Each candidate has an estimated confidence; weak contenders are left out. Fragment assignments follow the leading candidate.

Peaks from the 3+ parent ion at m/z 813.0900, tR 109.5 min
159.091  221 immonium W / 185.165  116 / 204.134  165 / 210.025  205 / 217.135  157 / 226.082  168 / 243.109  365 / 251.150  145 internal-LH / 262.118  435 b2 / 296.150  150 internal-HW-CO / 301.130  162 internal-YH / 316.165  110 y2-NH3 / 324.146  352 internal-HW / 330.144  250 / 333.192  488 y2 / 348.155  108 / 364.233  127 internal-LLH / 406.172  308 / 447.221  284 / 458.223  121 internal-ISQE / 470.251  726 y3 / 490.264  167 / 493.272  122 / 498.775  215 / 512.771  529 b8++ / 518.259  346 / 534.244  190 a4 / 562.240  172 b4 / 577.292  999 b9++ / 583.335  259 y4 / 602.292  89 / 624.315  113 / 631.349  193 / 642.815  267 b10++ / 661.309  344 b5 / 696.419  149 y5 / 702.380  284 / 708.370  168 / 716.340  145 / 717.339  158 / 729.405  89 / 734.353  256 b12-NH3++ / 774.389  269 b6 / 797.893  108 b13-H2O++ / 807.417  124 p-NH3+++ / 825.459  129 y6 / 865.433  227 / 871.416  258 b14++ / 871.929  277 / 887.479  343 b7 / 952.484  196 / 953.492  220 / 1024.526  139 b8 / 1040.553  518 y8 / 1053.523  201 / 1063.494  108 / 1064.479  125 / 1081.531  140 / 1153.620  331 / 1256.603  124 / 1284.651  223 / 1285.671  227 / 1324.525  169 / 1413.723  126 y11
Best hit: FNYHVLLHEMISQEIIHWK
Confidence in the match: firm
Close rivals: none
Share of listed intensity explained: 55%
Backbone bonds with an ion: 14 of 18
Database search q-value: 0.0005
From protein: Latexin (LXN, B5X2I6)
Protein positions: 235-253
Protein's organism: Salmo salar
Measured neutral mass: 2436.248 Da
Order taken from the database: F1-N2, Y3-H4, S12-Q13, W18-K19

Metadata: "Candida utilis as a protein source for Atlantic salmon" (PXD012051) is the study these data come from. The sample comes from Salmo salar. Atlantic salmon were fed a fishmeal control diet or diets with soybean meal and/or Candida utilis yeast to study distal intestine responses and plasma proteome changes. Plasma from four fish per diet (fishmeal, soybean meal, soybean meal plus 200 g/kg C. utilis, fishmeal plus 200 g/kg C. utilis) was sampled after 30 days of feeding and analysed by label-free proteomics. The sample: material: blood plasma. The digestion used trypsin. The spectra were recorded on Q Exactive.